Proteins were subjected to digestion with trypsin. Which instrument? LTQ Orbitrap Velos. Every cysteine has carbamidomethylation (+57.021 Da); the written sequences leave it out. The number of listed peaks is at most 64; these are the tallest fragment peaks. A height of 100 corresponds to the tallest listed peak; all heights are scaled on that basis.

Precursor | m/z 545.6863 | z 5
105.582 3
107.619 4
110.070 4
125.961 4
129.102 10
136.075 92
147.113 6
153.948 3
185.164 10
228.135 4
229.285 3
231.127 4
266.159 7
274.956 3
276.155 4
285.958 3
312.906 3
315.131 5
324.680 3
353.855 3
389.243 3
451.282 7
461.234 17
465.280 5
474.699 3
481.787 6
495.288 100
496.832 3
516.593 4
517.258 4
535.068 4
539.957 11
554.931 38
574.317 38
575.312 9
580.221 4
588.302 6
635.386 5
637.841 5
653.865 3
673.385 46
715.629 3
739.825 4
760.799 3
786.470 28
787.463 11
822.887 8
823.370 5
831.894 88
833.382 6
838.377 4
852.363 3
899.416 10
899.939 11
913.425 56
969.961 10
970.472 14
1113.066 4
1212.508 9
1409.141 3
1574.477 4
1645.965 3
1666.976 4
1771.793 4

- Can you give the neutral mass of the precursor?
  Multiplying (m/z − 1.00728) by 5 gives a neutral mass of 2723.395 Da.

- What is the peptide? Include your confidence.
  * GKHKPEYTPHVDTGDYIIVINAEK	very strong, 99%

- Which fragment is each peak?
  {"147.113": "y1 +K", "276.155": "y2 +E", "461.234": "y4 +NA", "574.317": "y5 +I", "673.385": "y6 +V", "786.470": "y7 +I", "451.282": "b4", "588.302": "b10 2+", "637.841": "b11 2+ +V", "516.593": "b14 3+ +DTG", "831.894": "b15 2+ +D", "554.931": "b15 3+", "913.425": "b16 2+ +Y", "969.961": "b17 2+ +I", "129.102": "y1-H2O", "266.159": "b5-NH3 2+", "822.887": "b15-H2O 2+", "228.135": "int. IN", "315.131": "int. NAE", "110.070": "imm(H)", "136.075": "imm(Y)"}